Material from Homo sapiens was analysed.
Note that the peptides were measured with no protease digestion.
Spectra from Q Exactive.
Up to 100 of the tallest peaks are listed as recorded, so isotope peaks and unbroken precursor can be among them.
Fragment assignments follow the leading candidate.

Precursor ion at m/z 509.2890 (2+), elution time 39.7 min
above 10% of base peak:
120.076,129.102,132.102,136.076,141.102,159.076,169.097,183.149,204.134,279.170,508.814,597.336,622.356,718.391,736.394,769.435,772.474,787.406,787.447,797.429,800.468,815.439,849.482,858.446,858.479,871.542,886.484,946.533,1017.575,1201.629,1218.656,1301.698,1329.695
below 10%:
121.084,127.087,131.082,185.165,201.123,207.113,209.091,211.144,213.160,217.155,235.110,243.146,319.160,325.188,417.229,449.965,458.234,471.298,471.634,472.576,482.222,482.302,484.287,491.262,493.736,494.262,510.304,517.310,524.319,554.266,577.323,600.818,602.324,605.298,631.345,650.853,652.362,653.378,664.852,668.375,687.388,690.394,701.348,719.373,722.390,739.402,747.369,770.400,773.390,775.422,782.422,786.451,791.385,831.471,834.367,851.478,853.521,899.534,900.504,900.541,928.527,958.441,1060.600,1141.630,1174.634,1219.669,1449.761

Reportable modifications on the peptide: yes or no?
Modifications to report: none.

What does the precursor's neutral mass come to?
1016.563 Da, found by subtracting 1.00728 from the m/z and multiplying the difference by 2.

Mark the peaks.
946.533 is y9 | 736.394 is y7 | 849.482 is y8 | 1017.575 is precursor | 169.097 is b2 | 141.102 is a2 | 132.102 is y1 | 622.356 is y6 | 886.484 is b9 | 858.479 is a9 | 718.391 is y7-H2O | 279.170 is y2 | 739.402 is b8 | 719.373 is y7-NH3 | 928.527 is y9-H2O | 494.262 is y5 | 325.188 is internal PIN | 524.319 is b5 | 831.471 is y8-H2O

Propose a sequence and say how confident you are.
- APINKAGSFL: almost certain, 99%

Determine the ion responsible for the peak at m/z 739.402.
The signal at m/z 739.402 is annotated b8: the first 8 residues (APINKAGS), charge 1+.